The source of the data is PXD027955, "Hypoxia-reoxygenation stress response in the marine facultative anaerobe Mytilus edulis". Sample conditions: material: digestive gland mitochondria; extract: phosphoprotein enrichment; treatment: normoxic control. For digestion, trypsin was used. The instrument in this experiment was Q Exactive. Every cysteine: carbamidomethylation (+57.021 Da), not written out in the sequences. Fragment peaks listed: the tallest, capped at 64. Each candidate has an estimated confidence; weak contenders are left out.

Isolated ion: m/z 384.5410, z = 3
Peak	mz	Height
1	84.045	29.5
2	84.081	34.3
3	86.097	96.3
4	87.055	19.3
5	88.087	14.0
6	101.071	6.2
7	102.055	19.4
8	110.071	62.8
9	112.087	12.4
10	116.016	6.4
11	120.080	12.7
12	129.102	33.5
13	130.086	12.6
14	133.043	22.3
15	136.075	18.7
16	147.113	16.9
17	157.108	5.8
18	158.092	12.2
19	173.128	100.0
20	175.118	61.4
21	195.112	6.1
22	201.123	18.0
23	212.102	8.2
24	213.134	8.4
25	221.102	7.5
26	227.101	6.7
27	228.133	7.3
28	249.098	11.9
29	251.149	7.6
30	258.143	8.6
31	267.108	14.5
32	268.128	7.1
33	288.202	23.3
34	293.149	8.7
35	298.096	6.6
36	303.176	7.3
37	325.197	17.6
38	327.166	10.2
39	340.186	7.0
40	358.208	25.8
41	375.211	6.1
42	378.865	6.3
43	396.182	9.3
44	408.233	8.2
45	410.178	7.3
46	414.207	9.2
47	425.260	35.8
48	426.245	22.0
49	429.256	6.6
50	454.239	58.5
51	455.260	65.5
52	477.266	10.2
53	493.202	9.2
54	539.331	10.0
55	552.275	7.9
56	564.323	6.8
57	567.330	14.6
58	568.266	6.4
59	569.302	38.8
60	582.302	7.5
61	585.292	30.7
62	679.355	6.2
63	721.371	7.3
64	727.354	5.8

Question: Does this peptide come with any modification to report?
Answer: No, there is none to report.

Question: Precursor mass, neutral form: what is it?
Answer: Mass (neutral) 1150.601 Da, computed as (m/z − 1.00728) × 3.

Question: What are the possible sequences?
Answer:
- RPAEICHLR, almost certain, 99%

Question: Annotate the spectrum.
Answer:
| m/z | ion |
|---|---|
| 86.097 | immonium L/I |
| 110.071 | immonium H |
| 175.118 | y1 |
| 454.239 | b4 |
| 425.260 | y3 |
| 585.292 | y4 |
| 84.045 | immonium E-H2O |
| 288.202 | y2 |
| 133.043 | immonium C(cam) |
| 426.245 | a4 |
| 102.055 | immonium E |
| 325.197 | b3 |
| 112.087 | immonium R-NH3 |
| 158.092 | y1-NH3 |
| 414.207 | y6 2+ |
| 293.149 | y4 2+ |
| 213.134 | y3 2+ |
| 408.233 | y3-NH3 |
| 568.266 | y4-NH3 |
| 378.865 | precursor-NH3 3+ |
| 727.354 | b6 |
| 157.108 | y1-H2O |

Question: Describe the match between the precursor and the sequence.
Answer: Error in ppm: -1.5 (calculated m/z 384.5416).

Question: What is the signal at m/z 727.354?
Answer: The signal at m/z 727.354 is annotated b6: the first 6 residues (RPAEIC), charge 1+.